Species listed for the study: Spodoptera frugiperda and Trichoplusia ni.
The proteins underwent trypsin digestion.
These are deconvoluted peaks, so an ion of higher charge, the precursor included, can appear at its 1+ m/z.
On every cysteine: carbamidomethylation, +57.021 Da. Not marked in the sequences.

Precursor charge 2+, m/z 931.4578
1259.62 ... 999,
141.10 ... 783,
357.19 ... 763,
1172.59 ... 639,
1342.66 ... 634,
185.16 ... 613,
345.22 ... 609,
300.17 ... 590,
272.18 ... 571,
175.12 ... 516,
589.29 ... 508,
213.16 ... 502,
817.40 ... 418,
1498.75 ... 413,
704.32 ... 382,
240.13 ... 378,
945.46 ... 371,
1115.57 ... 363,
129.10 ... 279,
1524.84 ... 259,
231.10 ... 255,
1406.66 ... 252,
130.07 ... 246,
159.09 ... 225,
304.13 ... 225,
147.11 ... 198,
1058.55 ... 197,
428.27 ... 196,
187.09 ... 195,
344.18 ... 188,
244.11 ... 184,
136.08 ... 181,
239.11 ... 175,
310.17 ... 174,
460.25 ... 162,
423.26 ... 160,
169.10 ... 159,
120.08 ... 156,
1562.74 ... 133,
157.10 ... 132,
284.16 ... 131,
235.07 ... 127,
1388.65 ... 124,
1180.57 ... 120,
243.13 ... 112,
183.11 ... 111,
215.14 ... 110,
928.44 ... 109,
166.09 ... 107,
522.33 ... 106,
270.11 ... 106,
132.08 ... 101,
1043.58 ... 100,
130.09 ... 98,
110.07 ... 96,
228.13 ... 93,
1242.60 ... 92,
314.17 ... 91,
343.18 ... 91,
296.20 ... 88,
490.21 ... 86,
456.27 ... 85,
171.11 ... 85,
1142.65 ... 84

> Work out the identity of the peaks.
175.12 y1, 345.22 y3, 460.25 y4, 589.29 y5, 704.32 y6, 817.40 y7, 945.46 y8, 1058.55 y9, 1115.57 y10, 1172.59 y11, 1259.62 y12, 1406.66 y13, 1562.74 y15, 300.17 b2, 357.19 b3, 928.44 y8-NH3, 1242.60 y12-NH3, 1342.66 y13-CH4SO, 1388.65 y13-H2O, 1498.75 y15-CH4SO, 272.18 a2, 129.10 int. GV-CO, 157.10 int. GV, 171.11 int. GL, 228.13 int. GGL, 235.07 int. M(+15.99)S, 244.11 int. WG, 304.13 int. GVM(+15.99), 343.18 int. WGV, 490.21 int. WGVM(+15.99), 159.09 W immonium

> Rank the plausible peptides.
LWGVM(+15.99)SGGLQLDEDAVR
ID confidence: 99%